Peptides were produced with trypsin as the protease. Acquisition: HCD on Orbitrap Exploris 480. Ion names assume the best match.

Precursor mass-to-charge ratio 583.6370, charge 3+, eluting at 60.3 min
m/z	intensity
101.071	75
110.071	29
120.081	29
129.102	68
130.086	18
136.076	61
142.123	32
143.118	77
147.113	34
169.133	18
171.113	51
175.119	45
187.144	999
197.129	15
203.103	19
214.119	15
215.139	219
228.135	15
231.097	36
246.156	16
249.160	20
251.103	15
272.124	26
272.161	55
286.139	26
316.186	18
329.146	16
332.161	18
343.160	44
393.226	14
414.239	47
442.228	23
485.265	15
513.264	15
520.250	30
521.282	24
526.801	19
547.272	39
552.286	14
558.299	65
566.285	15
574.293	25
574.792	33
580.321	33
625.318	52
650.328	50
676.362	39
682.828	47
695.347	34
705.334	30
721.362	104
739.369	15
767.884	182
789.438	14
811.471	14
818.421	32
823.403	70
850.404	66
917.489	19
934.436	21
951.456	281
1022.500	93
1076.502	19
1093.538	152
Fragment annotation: imm Q (101.071), y1-H2O (129.102), y1-NH3 (130.086), imm Y (136.076), int(IG-CO) (143.118), y1 (147.113), int(IG) (171.113), a2 (187.144), b2-H2O (197.129), b2 (215.139), int(GVA) (228.135), int(DGV) (272.124), b3 (272.161), int(GLD) (286.139), int(GLDG) (343.160), y9²⁺ (547.272), y4 (580.321), y11²⁺ (625.318), y12²⁺ (682.828), y5 (695.347), y13²⁺ (739.369), y14²⁺ (767.884), y6 (823.403), y7-NH3 (934.436), y7 (951.456), y8 (1022.500), y9-NH3 (1076.502), y9 (1093.538)
Peptide call: TIGLDGVAAQQDNYRK (secure, 99%)
Mods: none
Elemental formula: C74H121N23O26
Calculated mass: 1747.8853 Da
Error: +2.2 ppm
Cleavages seen: 11 of 15
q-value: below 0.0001
Observed mass: 1747.889 Da
Probably mixed in: TLTEAEQFAR/2 at m/z 583.29, with y1 (175.119), y2 (246.156), b3 (316.186), y3 (393.226), y4 (521.282), y5 (650.328), y6 (721.362), y7 (850.404)